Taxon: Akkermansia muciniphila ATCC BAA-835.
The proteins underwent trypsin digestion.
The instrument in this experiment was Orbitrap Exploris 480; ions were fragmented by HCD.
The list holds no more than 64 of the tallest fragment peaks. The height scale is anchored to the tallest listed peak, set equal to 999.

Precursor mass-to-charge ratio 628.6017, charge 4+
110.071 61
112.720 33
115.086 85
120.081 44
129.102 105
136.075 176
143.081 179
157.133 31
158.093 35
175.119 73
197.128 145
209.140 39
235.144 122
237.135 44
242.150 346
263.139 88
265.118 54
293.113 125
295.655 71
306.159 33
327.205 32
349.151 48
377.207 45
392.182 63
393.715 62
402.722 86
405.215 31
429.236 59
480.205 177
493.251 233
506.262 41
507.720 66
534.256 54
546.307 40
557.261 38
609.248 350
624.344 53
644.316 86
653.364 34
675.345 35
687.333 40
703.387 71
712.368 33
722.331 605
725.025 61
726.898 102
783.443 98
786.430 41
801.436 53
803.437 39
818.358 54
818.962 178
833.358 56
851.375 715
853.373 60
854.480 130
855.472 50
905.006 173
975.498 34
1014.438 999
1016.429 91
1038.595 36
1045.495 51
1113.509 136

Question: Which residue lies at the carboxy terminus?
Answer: The residue is lysine (K).

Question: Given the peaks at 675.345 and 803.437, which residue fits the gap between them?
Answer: The match is lysine (K): gap 128.092, residue mass 128.095.

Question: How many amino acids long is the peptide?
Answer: Length: 22 residues.

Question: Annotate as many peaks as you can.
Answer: y4 at 546.307, y5 +E at 675.345, y6 +K at 803.437, y10++ at 653.364, y11++ +F at 726.898, y12++ +L at 783.443, y13++ +A at 818.962, y14++ +A at 854.480, y15++ +T at 905.006, y18++ +GPL at 1038.595, b2 +HV at 237.135, b5 +AQG at 493.251, b6++ +P at 295.655, b7 +L at 703.387, b8++ +T at 402.722, y1-H2O at 129.102, b8-H2O at 786.430, b8-H2O++ at 393.715, b9-H2O++ at 429.236, a2 at 209.140, precursor-NH3++++ at 624.344, imm. H at 110.071, imm. F at 120.081

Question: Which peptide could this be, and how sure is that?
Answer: HVAQGPLTAALFNKFLKEDRQK (confidence 99%)
Another precursor seems to contribute: AAVYELECAMR [z=2] - b2 at 143.081, y1 at 175.119, b3 at 242.150, y2 at 306.159, b4 at 405.215, y4 at 480.205, b5 at 534.256, y5 at 609.248, y6 at 722.331, y7 at 851.375, y8 at 1014.438, y9 at 1113.509